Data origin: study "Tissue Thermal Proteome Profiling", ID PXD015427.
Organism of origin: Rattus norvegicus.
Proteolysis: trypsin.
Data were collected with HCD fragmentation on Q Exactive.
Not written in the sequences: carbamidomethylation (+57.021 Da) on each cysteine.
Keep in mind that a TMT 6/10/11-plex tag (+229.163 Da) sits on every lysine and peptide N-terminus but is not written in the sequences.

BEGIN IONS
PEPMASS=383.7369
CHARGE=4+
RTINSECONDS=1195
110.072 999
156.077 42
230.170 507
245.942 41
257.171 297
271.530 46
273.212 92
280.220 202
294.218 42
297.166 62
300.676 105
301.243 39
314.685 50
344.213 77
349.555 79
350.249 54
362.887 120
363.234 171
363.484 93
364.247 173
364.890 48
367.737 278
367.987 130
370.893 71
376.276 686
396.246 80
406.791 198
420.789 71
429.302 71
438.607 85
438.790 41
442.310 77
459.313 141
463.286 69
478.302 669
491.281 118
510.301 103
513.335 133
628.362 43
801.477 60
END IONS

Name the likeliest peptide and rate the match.
KM[Oxidation]GIDHK
Confidence: 0.99

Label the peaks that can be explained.
* 376.276 = y1
* 513.335 = y2
* 257.171 = y2²⁺
* 628.362 = y3
* 314.685 = y3²⁺
* 294.218 = b1²⁺
* 367.737 = b2²⁺
* 396.246 = b3²⁺
* 510.301 = b5²⁺
* 110.072 = H immonium
* 230.170 = cleaved tag

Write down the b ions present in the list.
b1, b2, b3 and b5.

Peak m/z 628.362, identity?
That peak, m/z 628.362, is y3: the last 3 residues (DHK), charge 1+.